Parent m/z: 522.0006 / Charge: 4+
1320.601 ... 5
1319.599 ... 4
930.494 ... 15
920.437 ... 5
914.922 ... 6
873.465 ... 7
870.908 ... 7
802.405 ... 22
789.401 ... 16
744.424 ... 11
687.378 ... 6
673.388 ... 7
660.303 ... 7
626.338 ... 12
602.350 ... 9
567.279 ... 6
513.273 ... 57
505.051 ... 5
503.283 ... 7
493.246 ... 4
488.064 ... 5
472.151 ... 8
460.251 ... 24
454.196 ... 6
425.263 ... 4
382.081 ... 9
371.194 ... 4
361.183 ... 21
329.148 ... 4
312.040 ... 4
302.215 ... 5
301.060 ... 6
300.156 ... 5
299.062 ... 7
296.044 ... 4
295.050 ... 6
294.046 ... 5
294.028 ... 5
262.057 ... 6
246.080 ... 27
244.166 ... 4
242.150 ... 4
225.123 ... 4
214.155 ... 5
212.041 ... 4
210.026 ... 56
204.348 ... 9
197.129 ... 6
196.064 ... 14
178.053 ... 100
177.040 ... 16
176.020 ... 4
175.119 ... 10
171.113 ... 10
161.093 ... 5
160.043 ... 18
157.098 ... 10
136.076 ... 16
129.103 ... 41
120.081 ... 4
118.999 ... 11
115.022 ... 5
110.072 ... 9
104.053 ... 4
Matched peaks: 175.12 = y1, 425.26 = y3, 626.34 = y5, 789.40 = y6, 920.44 = y7, 1319.60 = y11, 660.30 = y11 2+, 870.91 = y15 2+, 157.10 = b2, 129.10 = a2, 104.05 = imm M, 110.07 = imm H, 136.08 = imm Y, 1320.60 = y11 iso1
Ranked matches:
1. GVTSNAVHPGNMMYSNIHR | 0.90
Modifications: none
Molecular formula: C87H137N29O27S2
Matched intensity: 20%
Bonds covered: 8 of 18
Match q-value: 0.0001
From protein: WW domain-containing oxidoreductase (WWOX, Q9NZC7)
Neutral mass: 2083.973 Da
Residues whose order the peaks leave open: G1-V2, T3-S4, N5-H8, P9-M12, S15-N16, I17-H18
Another precursor seems to contribute: QLDNIVGER (2+, m/z 522.28): 242.15 = b2, 361.18 = y3, 460.25 = y4, 687.38 = y6, 802.41 = y7

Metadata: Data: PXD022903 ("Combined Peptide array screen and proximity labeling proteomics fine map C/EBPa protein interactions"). The sample was prepared from Homo sapiens. The sample: strain: NB4; material: cells; genotype: BirA* ligase only (control); extract: neutravidin pulldown of biotinylated proteins; method: BioID, label-free DDA, Q Exactive HF-X. Digestion of the proteins employed trypsin. These are HCD spectra.